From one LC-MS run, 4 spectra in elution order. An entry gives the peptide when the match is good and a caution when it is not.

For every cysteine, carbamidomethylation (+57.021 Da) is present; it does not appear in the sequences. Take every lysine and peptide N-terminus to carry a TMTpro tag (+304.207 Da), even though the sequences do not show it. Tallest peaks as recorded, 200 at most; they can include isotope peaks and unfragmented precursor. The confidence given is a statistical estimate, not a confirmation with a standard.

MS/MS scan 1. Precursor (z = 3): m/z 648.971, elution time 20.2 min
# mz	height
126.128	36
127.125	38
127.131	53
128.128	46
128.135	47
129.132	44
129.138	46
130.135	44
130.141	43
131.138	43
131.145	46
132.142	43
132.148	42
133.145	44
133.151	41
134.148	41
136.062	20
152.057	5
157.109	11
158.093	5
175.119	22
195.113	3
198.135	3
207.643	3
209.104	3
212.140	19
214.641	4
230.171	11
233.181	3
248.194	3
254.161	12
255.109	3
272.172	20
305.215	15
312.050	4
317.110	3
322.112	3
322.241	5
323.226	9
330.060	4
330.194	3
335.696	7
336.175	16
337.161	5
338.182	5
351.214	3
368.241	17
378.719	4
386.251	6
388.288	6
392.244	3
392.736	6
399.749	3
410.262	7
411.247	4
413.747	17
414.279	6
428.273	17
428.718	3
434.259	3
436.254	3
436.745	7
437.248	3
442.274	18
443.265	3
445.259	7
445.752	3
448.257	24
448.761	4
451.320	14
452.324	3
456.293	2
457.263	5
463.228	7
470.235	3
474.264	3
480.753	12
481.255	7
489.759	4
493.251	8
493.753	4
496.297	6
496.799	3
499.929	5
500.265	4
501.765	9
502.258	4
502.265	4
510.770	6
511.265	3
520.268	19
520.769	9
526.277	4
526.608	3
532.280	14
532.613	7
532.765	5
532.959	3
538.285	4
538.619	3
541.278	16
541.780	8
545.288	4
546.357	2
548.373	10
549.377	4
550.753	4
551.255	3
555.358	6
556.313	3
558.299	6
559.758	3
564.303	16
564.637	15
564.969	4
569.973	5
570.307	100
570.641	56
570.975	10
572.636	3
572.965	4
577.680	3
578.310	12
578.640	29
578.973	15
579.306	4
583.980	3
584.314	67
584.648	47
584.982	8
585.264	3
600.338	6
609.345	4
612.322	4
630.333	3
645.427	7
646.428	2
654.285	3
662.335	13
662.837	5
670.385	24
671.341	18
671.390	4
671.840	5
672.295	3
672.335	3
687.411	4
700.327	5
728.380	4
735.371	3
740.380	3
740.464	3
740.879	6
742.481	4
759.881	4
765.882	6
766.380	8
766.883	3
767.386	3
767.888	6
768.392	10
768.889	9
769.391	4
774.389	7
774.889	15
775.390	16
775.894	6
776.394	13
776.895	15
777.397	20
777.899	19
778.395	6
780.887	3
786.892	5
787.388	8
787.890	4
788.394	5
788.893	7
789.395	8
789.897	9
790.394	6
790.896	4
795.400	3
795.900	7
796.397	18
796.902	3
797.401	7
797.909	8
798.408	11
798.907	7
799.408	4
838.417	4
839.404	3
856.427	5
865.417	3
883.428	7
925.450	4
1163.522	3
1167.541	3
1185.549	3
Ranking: {"HLDRS(ph)PES(ph)ERPR picked at isotope +2": "confident, 99%"}
Marked peaks: 126.128 [reporter ion]; 127.125 [reporter ion]; 127.131 [reporter ion]; 128.128 [reporter ion]; 128.135 [reporter ion]; 129.132 [reporter ion]; 129.138 [reporter ion]; 130.135 [reporter ion]; 130.141 [reporter ion]; 131.138 [reporter ion]; 131.145 [reporter ion]; 132.142 [reporter ion]; 132.148 [reporter ion]; 133.145 [reporter ion]; 133.151 [reporter ion]; 134.148 [reporter ion]; 157.109 [y_1-H2O]; 158.093 [y_1-NH3]; 175.119 [y_1]; 214.641 [y_3++]; 254.161 [y_2-H2O]; 272.172 [y_2]; 305.215 [intact tag]; 335.696 [b_3++]; 410.262 [y_3-H2O]; 411.247 [y_3-NH3]; 413.747 [b_4++]; 414.279 [a_1]; 428.273 [y_3]; 442.274 [b_1]; 448.257 [b_5-H3PO4++]; 448.761 [b_5-H3PO4++ iso1]; 555.358 [b_2]; 670.385 [b_3]; 671.390 [b_3 iso1]

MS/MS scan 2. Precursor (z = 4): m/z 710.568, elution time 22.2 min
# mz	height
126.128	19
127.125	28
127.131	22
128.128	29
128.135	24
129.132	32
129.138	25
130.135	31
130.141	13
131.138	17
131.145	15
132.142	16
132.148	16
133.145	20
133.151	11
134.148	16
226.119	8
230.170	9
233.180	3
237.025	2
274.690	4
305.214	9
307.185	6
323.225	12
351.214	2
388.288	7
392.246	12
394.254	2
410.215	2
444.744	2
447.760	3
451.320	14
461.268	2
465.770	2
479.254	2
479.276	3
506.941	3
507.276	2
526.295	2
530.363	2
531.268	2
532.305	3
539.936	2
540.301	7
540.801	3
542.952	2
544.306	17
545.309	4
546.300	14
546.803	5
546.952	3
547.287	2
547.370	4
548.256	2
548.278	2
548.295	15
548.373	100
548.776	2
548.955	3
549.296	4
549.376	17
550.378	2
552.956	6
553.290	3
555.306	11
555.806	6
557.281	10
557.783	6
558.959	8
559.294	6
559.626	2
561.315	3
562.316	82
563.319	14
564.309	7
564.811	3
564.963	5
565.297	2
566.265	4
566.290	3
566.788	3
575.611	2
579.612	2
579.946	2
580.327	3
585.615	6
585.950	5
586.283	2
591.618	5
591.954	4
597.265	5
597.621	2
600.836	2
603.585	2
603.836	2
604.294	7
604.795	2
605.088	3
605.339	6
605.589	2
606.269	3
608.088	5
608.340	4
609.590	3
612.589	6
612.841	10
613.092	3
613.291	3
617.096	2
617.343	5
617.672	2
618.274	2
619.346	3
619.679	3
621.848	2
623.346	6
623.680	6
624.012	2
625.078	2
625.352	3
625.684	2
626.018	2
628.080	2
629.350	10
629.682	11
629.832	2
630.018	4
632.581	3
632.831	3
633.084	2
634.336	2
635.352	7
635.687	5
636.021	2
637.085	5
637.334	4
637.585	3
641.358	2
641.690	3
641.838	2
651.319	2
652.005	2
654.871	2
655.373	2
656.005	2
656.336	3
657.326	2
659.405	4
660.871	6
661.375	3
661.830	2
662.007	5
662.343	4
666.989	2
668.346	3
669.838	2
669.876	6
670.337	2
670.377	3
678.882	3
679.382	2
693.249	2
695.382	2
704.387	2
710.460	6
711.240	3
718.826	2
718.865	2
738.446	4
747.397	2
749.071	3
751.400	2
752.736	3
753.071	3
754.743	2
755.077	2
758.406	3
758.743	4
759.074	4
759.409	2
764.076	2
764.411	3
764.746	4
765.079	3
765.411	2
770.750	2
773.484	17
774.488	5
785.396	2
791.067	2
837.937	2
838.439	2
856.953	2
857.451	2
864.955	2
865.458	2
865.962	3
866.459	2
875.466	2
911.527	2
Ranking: {"SST(ph)PPRQS(ph)PSRS(ph)SS(ph)PQPK": "unlikely, 15%", "SST(ph)PPRQS(ph)PS(ph)RSSS(ph)PQPK": "unlikely, 15%", "SST(ph)PPRQS(ph)PSRSS(ph)S(ph)PQPK": "unlikely, 10%", "SSTPPRQS(ph)PSRS(ph)S(ph)S(ph)PQPK": "unlikely, 10%"}
These differ only in where the modification sits.
Marked peaks for the leading candidate: 126.128 [reporter ion]; 127.125 [reporter ion]; 127.131 [reporter ion]; 128.128 [reporter ion]; 128.135 [reporter ion]; 129.132 [reporter ion]; 129.138 [reporter ion]; 130.135 [reporter ion]; 130.141 [reporter ion]; 131.138 [reporter ion]; 131.145 [reporter ion]; 132.142 [reporter ion]; 132.148 [reporter ion]; 133.145 [reporter ion]; 133.151 [reporter ion]; 134.148 [reporter ion]; 274.690 [y_2++]; 305.214 [intact tag]; 351.214 [PPR internal]; 392.246 [b_1]; 451.320 [y_1]; 461.268 [b_2-H2O]; 479.276 [b_2]; 530.363 [y_2-H2O]; 548.373 [y_2]; 548.776 [y_7-H3PO4++]; 562.316 [b_3-H3PO4]; 563.319 [b_3-H3PO4 iso1]; 604.294 [b_8-H3PO4++]; 604.795 [b_8-H3PO4++ iso1]; 659.405 [y_3-NH3]; 718.865 [y_10-H3PO4++]; 773.484 [y_4]; 774.488 [y_4 iso1]

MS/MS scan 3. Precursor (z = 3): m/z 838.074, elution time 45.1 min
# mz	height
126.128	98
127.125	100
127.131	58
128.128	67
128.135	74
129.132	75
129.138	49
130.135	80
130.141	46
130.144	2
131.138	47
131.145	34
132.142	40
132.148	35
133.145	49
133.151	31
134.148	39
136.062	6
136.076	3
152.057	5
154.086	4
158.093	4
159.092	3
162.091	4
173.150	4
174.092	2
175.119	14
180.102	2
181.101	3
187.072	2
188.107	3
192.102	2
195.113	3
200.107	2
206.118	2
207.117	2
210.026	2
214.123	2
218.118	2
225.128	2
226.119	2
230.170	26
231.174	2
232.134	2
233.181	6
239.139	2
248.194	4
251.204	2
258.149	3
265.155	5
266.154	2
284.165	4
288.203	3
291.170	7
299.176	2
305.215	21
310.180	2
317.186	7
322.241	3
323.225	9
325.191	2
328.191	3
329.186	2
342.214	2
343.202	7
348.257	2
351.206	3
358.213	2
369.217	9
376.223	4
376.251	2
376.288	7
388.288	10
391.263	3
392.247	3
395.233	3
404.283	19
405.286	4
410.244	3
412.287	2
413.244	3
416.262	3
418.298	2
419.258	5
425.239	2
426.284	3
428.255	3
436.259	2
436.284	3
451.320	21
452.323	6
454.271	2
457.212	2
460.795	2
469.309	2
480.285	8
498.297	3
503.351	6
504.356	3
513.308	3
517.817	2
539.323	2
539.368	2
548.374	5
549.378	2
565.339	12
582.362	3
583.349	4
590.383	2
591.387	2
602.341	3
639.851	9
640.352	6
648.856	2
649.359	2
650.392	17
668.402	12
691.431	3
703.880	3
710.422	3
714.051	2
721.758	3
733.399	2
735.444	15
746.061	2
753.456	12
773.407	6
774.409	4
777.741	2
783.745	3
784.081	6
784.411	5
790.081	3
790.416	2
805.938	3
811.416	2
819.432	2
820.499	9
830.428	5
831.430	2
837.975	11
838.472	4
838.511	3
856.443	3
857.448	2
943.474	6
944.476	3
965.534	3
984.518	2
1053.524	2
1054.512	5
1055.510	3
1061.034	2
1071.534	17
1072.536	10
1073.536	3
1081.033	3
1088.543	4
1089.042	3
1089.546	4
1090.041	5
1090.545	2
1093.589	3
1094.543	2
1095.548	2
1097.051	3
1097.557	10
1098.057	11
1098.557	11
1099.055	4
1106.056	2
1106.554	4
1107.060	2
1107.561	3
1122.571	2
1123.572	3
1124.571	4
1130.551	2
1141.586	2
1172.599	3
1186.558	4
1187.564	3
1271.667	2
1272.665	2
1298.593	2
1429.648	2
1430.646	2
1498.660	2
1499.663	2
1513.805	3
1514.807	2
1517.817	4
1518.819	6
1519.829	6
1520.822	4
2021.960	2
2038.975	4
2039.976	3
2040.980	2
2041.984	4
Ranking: {"NKS(ph)NEDQSM(ox)GNWQIR picked at isotope +1": "likely, 70%"}
Marked peaks: 126.128 [reporter ion]; 127.125 [reporter ion]; 127.131 [reporter ion]; 128.128 [reporter ion]; 128.135 [reporter ion]; 129.132 [reporter ion]; 129.138 [reporter ion]; 130.135 [reporter ion]; 130.141 [reporter ion]; 130.144 [reporter ion]; 131.138 [reporter ion]; 131.145 [reporter ion]; 132.142 [reporter ion]; 132.148 [reporter ion]; 133.145 [reporter ion]; 133.151 [reporter ion]; 134.148 [reporter ion]; 158.093 [y_1-NH3]; 159.092 [imm W]; 175.119 [y_1]; 288.203 [y_2]; 305.215 [intact tag]; 391.263 [a_1]; 416.262 [y_3]; 419.258 [b_1]; 426.284 [b_2++]; 460.795 [b_3-H3PO4++]; 517.817 [b_4-H3PO4++]; 602.341 [y_4]; 639.851 [b_6-H3PO4++]; 640.352 [b_6-H3PO4++ iso1]; 703.880 [b_7-H3PO4++]; 773.407 [y_6]; 774.409 [y_6 iso1]; 856.443 [y_7-CH4SO]; 857.448 [y_7-CH4SO iso1]; 943.474 [y_8-CH4SO]; 944.476 [y_8-CH4SO iso1]; 1071.534 [y_9-CH4SO]; 1072.536 [y_9-CH4SO iso1]; 1073.536 [y_9-CH4SO iso2]; 1186.558 [y_10-CH4SO]; 1187.564 [y_10-CH4SO iso1]; 1429.648 [y_12-CH4SO]; 1430.646 [y_12-CH4SO iso1]

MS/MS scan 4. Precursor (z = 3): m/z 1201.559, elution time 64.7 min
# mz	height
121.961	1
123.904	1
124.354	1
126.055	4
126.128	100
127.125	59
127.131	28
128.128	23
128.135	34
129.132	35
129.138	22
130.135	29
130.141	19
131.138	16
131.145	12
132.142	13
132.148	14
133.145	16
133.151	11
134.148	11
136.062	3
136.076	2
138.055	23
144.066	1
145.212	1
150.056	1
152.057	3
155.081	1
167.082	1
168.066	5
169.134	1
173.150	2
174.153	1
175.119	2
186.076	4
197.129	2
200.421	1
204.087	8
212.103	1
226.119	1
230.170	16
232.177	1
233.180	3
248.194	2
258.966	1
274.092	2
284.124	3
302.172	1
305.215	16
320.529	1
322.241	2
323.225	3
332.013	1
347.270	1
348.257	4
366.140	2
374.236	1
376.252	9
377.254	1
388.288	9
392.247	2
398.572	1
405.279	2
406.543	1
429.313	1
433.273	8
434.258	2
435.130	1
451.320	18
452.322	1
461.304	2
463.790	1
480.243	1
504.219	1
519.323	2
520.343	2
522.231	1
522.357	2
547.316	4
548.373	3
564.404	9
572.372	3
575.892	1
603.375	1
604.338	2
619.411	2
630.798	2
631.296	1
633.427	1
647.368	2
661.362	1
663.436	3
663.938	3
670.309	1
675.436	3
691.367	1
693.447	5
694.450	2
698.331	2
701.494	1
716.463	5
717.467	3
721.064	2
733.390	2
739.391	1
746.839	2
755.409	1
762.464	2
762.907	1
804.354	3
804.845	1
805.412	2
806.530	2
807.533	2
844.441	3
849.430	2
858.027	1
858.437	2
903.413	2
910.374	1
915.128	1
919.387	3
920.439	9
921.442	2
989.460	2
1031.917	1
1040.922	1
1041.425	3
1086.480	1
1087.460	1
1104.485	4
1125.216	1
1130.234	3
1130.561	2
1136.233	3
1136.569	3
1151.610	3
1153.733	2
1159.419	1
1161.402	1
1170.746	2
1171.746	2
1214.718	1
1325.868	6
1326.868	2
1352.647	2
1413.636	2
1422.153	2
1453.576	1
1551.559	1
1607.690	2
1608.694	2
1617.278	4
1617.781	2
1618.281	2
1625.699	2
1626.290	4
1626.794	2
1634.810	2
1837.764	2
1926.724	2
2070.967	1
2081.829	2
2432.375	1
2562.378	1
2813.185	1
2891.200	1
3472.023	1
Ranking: {"QNGSNDS(ph)DRYS(ph)DNDEDSKIELK picked at isotope +1": "probable, 90%", "QNGSNDS(ph)DRY(ph)SDNDEDSKIELK picked at isotope +1": "unlikely, 10%"}
These differ only in where the modification sits.
Marked peaks for the leading candidate: 126.128 [reporter ion]; 127.125 [reporter ion]; 127.131 [reporter ion]; 128.128 [reporter ion]; 128.135 [reporter ion]; 129.132 [reporter ion]; 129.138 [reporter ion]; 130.135 [reporter ion]; 130.141 [reporter ion]; 131.138 [reporter ion]; 131.145 [reporter ion]; 132.142 [reporter ion]; 132.148 [reporter ion]; 133.145 [reporter ion]; 133.151 [reporter ion]; 134.148 [reporter ion]; 136.076 [imm Y]; 305.215 [intact tag]; 405.279 [a_1]; 433.273 [b_1]; 451.320 [y_1]; 452.322 [y_1 iso1]; 519.323 [a_2]; 547.316 [b_2]; 564.404 [y_2]; 604.338 [b_3]; 630.798 [b_9-H3PO4++]; 631.296 [b_9-H3PO4++ iso1]; 633.427 [SKI internal]; 663.436 [y_6++]; 663.938 [y_6++ iso1]; 675.436 [y_3-H2O]; 691.367 [b_4]; 693.447 [y_3]; 694.450 [y_3 iso1]; 762.464 [SKIE internal]; 805.412 [b_5]; 806.530 [y_4]; 807.533 [y_4 iso1]; 903.413 [b_6-NH3]; 920.439 [b_6]; 921.442 [b_6 iso1]; 989.460 [b_7-H3PO4]; 1104.485 [b_8-H3PO4]; 1151.610 [y_14-H3PO4++]; 1325.868 [y_6]; 1326.868 [y_6 iso1]; 2891.200 [b_19-H2O]

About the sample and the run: Material from Mus musculus was analysed. The study looks for mechanisms of therapeutic escape in CRLF2-rearranged Ph-like acute lymphoblastic leukemia patient-derived xenografts treated in vivo with the JAK inhibitor ruxolitinib. Leukemia cells harvested at five treatment timepoints from two xenograft models were combined in one TMT16 phosphoproteomics pool. The pool was fractionated, and each run is one fraction. Sample details: run type: fraction series; material: leukemia cells from xenograft; health: CRLF2-rearranged Ph-like B-cell acute lymphoblastic leukemia; treatment: ruxolitinib in vivo; extract: TiO2 phosphopeptide enrichment; mixed channels: ruxolitinib 0, 3, 7, 28, 56 days in two xenograft models; fraction: 13. Proteolysis was carried out with trypsin. Spectra from Q Exactive HF, fragmentation method HCD.